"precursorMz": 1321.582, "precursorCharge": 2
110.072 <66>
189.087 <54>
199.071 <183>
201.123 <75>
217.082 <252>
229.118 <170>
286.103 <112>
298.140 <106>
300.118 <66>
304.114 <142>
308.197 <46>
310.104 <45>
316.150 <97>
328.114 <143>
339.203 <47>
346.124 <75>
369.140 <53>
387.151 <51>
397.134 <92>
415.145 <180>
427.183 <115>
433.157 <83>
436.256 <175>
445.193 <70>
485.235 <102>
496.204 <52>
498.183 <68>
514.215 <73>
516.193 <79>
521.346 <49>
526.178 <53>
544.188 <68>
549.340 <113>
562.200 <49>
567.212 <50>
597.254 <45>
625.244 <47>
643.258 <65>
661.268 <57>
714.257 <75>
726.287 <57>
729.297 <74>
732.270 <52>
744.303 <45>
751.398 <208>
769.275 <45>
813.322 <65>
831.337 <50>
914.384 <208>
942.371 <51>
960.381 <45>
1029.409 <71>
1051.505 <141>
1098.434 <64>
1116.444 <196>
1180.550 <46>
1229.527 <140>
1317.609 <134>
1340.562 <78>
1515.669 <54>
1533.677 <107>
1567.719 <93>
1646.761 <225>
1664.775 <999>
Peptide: VESESESTEPPLQLSDGQDEHSEL - near certain
PTMs: none | Molecular formula: C108H168N28O49 | Theoretical neutral mass: 2641.1515 Da | Matched intensity: 68% | Bonds covered: 11 of 23 | Protein match: Hypoxia up-regulated protein 1 (SFRICE015252.2, A0A2H1WD30) | Location: 894-917 | Species: Spodoptera frugiperda | Measured neutral mass: 2641.149 Da | Residues whose order the peaks leave open: V1-E2, S5-E6, S7-E9, P11-Q13, G17-E20, H21-L24
Peaks accounted for:
110.072 <66> Imm-H
189.087 <54> internal-ST
199.071 <183> internal-ES-H2O
201.123 <75> a_2
217.082 <252> internal-ES
229.118 <170> b_2
286.103 <112> internal-SES-H2O
298.140 <106> b_3-H2O
300.118 <66> none
304.114 <142> internal-SES
308.197 <46> internal-PPL
310.104 <45> none
316.150 <97> b_3
328.114 <143> internal-ESE-H2O
339.203 <47> internal-PLQ
346.124 <75> internal-ESE
369.140 <53> none
387.151 <51> none
397.134 <92> none
415.145 <180> none
427.183 <115> b_4-H2O
433.157 <83> internal-ESES
436.256 <175> internal-PPLQ
445.193 <70> b_4
485.235 <102> y_4
496.204 <52> none
498.183 <68> none
514.215 <73> b_5-H2O
516.193 <79> none
521.346 <49> none
526.178 <53> none
544.188 <68> none
549.340 <113> internal-PPLQL
562.200 <49> none
567.212 <50> none
597.254 <45> none
625.244 <47> none
643.258 <65> b_6-H2O
661.268 <57> b_6
714.257 <75> none
726.287 <57> none
729.297 <74> none
732.270 <52> none
744.303 <45> none
751.398 <208> none
769.275 <45> none
813.322 <65> none
831.337 <50> b_8-H2O
914.384 <208> y_8
942.371 <51> none
960.381 <45> b_9-H2O
1029.409 <71> y_9
1051.505 <141> none
1098.434 <64> y_10-H2O
1116.444 <196> y_10
1180.550 <46> none
1229.527 <140> y_11
1317.609 <134> none
1340.562 <78> y_12-NH3
1515.669 <54> none
1533.677 <107> none
1567.719 <93> y_14
1646.761 <225> y_15-H2O
1664.775 <999> y_15

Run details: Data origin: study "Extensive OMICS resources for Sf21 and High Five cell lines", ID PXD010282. The study's record names Spodoptera frugiperda and Trichoplusia ni. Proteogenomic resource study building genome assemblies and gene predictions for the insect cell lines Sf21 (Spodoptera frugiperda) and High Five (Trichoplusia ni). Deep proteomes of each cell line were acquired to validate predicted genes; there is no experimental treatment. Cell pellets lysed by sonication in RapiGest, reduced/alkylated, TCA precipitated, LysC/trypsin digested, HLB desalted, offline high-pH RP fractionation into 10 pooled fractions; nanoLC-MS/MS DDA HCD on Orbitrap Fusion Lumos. Conditions of this sample: strain: Sf21; material: cells; extract: tryptic peptides, high pH reversed-phase prefractionated; method: MaxQuant Andromeda peak list, HCD FTMS. Peptides were generated by digestion with trypsin. Fragment peaks have been charge-reduced to 1+ wherever their charge could be determined.